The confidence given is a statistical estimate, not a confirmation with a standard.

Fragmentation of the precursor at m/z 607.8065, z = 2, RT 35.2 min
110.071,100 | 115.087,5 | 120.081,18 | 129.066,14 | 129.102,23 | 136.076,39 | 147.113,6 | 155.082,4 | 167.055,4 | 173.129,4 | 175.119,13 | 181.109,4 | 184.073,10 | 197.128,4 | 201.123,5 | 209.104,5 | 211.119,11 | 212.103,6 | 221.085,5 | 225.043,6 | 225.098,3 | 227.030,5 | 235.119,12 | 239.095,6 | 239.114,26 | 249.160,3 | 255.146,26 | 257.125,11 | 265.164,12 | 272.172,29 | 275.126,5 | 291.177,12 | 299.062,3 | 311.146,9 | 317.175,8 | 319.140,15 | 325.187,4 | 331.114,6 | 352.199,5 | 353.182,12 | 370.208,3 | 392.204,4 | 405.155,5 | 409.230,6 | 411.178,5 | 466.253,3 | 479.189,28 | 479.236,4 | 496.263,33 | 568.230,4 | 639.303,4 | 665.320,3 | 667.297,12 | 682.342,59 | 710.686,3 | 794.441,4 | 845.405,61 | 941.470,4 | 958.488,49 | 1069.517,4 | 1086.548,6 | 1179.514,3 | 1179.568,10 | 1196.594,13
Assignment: QQLYWSHPR [almost certain]
Precursor error: -0.7 ppm | Explained intensity: 62% | Cleavages seen: 8 of 8 | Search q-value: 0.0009 | Source protein: Small ribosomal subunit protein uS14 (RPS29, P62273) | Location: 4-12 | Observed mass: 1213.598 Da
Peak assignments:
175.12	y1
272.17	y2
409.23	y3
496.26	y4
682.34	y5
845.41	y6
958.49	y7
1086.55	y8
257.13	b2
370.21	b3
255.15	y2-NH3
392.20	y3-NH3
479.24	y4-NH3
665.32	y5-NH3
941.47	y7-NH3
1069.52	y8-NH3
239.11	b2-H2O
352.20	b3-H2O
353.18	b3-NH3
225.10	SH internal
235.12	HP internal
411.18	WSH internal
110.07	Imm-H
136.08	Imm-Y

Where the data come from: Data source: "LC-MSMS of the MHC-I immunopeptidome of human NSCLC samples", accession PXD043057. The sample is from Homo sapiens. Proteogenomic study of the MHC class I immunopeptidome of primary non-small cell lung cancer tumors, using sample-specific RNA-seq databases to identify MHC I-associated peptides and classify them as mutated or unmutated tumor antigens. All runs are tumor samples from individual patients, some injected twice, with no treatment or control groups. Sample conditions: material: lung tumor tissue; clinical group: non-small cell lung carcinoma; extract: MHC class I immunoprecipitation (W6/32), eluted peptides. The peptides went into the measurement without being digested by a protease. Measured on orbitrap.